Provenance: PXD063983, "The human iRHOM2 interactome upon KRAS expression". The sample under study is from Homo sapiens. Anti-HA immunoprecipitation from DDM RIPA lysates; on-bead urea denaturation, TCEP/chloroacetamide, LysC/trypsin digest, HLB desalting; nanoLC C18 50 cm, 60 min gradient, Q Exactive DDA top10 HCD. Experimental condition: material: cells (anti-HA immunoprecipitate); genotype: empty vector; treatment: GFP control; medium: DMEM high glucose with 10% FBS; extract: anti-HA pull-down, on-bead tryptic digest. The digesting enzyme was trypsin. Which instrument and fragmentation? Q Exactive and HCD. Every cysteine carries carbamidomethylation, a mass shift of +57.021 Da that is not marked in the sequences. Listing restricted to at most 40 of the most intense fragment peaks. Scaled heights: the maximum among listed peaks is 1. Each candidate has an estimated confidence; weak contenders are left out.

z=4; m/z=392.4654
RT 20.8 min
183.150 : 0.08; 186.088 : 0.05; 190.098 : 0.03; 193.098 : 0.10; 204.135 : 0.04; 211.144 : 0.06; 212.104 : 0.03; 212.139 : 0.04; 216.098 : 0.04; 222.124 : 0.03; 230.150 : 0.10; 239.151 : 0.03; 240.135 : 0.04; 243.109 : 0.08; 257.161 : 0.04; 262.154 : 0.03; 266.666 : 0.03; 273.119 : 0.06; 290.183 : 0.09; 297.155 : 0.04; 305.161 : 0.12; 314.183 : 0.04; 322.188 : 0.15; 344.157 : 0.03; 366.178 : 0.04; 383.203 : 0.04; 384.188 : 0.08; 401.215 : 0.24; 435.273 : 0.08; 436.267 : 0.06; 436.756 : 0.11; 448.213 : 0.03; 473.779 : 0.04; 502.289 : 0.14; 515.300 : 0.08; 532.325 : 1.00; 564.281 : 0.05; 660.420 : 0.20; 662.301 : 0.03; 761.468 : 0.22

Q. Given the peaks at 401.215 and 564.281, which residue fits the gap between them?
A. The gap amounts to 163.066; the matching residue is tyrosine (Y) at residue mass 163.063.

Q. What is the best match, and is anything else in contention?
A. KQSGYGGQTKPIFR - confident

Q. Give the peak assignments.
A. int. PI-28 (183.150); int. GQ (186.088); int. PI (211.144); int. TK-18 (212.139); int. QS (216.098); int. TK (230.150); b2-18 (239.151); b2-17 (240.135); int. GGQ (243.109); b2 (257.161); y4^2+ (266.666); int. QSG (273.119); y2-17 (305.161); y2 (322.188); int. GGQT (344.157); b4-18 (383.203); b4-17 (384.188); b4 (401.215); y3 (435.273); y7-17^2+ (436.756); y8^2+ (473.779); y9^2+ (502.289); y4-17 (515.300); y4 (532.325); b5 (564.281); y5 (660.420); y6 (761.468)